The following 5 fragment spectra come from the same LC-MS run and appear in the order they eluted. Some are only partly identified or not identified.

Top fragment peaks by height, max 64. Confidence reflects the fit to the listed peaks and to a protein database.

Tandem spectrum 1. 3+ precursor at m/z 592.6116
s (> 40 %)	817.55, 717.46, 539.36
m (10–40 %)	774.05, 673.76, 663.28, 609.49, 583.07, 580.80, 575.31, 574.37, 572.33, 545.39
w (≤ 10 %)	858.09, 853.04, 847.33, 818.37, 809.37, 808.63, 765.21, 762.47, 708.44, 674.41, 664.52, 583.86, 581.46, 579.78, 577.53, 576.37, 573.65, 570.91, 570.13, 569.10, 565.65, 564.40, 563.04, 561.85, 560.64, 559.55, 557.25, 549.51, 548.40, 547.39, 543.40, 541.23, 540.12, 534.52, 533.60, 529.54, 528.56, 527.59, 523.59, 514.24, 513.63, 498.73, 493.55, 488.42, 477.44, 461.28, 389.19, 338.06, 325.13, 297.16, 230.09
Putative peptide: AASLSEGNHFVDGDQTK 99%
Monoisotopic mass: 1774.8122 Da
Fragment matches: 663.28 (y6), 762.47 (y7), 580.80 (y10²⁺), 609.49 (y11²⁺), 673.76 (y12²⁺), 717.46 (y13²⁺), 774.05 (y14²⁺), 817.55 (y15²⁺), 545.39 (y15³⁺), 853.04 (y16²⁺), 539.36 (y15-H2O³⁺), 548.40 (y5 or b11-H2O²⁺)

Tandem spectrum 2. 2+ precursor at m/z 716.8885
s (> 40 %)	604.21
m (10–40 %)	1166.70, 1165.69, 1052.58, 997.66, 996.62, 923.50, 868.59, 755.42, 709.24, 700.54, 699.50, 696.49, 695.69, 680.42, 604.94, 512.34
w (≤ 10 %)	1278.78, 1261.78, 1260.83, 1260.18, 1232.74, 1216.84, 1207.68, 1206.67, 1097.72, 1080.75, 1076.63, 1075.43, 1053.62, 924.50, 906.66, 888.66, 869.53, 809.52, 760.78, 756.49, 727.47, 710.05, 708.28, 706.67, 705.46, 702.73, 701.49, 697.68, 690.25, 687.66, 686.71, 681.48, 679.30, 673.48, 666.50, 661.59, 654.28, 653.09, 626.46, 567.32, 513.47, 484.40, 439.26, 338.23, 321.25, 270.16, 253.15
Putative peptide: no reliable match

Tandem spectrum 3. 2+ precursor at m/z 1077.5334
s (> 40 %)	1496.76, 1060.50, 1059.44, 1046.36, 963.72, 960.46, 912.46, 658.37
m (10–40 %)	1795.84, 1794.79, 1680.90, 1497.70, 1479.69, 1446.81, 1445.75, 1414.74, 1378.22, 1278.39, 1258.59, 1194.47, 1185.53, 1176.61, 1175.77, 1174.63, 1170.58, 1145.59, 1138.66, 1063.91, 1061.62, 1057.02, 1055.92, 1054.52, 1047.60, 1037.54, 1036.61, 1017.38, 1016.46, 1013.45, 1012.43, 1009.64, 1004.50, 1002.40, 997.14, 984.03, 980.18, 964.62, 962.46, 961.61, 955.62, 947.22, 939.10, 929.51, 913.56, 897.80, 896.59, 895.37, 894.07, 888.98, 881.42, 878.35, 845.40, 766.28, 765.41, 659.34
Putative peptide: M(ox)LVDSM(ox)GDVTITNDGVTILK 90%; else DIPVGDSVLLESGDVPAEGER 5%
Monoisotopic mass: 2153.0596 Da
Fragment matches (best match): 960.46 (y9), 1174.63 (y11), 1445.75 (y14), 1794.79 (y17), 881.42 (b8), 980.18 (b9), 1194.47 (b11), 1680.90 (b16), 961.61 (y9 iso1), 1175.77 (y11 iso1), 1446.81 (y14 iso1), 1795.84 (y17 iso1)

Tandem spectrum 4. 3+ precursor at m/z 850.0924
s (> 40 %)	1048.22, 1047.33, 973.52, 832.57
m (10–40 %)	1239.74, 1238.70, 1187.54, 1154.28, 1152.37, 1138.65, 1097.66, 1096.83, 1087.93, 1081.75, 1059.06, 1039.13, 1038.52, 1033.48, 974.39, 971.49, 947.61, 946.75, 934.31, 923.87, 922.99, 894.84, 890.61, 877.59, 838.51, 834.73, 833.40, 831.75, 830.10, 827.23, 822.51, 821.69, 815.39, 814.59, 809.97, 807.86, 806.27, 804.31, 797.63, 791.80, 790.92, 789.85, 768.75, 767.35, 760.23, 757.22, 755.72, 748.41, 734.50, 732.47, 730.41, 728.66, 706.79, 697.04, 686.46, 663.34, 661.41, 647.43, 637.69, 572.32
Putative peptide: SAGEAGIQNVVVITAGFGETGSEGAAR 90%
Monoisotopic mass: 2547.2565 Da
Fragment matches: 647.43 (y7), 748.41 (y8), 877.59 (y9), 934.31 (y10), 1138.65 (y12), 1038.52 (y21²⁺), 1238.70 (b13), 734.50 (b16²⁺), 807.86 (b17²⁺), 1087.93 (b23²⁺), 1152.37 (b25²⁺), 1187.54 (b26²⁺), 572.32 (y6-H2O), 1239.74 (b13 iso1)

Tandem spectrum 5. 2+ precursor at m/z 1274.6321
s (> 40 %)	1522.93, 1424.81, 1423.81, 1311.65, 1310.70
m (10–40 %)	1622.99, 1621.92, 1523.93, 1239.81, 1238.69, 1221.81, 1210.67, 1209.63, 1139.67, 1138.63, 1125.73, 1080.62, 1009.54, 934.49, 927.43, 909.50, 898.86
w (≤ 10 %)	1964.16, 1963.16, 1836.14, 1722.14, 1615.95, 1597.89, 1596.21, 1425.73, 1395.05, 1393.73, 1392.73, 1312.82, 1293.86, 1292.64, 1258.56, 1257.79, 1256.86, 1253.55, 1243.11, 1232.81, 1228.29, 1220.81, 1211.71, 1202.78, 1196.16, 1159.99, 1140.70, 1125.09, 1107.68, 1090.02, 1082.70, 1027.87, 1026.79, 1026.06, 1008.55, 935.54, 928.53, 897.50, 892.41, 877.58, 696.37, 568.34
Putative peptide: SAGEAGIQNVVVITAGFGETGSEGAAR 90%
Monoisotopic mass: 2547.2565 Da
Fragment matches: 877.58 (y9), 934.49 (y10), 1138.63 (y12), 1209.63 (y13), 1310.70 (y14), 1423.81 (y15), 1522.93 (y16), 1621.92 (y17), 1963.16 (y20), 927.43 (b10), 1026.79 (b11), 1125.73 (b12), 1238.69 (b13), 1292.64 (y14-H2O), 568.34 (b7-H2O), 696.37 (b8-H2O), 909.50 (b10-H2O), 1008.55 (b11-H2O), 1009.54 (b11-NH3), 1107.68 (b12-H2O), 1220.81 (b13-H2O), 1221.81 (b13-NH3), 1392.73 (b15-H2O), 1393.73 (b15-NH3), 1597.89 (b17-NH3), 928.53 (b10 iso1), 935.54 (y10 iso1), 1027.87 (b11 iso1), 1139.67 (y12 iso1), 1210.67 (y13 iso1), 1239.81 (b13 iso1), 1311.65 (y14 iso1), 1424.81 (y15 iso1), 1523.93 (y16 iso1), 1622.99 (y17 iso1), 1964.16 (y20 iso1)

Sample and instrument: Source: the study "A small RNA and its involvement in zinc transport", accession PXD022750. The sample under study is from Haloferax volcanii. Sample details: strain: H66; genotype: wild type; material: cells; extract: cytosolic fraction; medium: Hv-Ca medium with uracil; time: exponential phase (OD650 0.6-0.74). Cleaved with trypsin. Mass spectrometer LTQ Orbitrap Velos, fragmentation CID. Fragment m/z values are accurate only to about 0.5.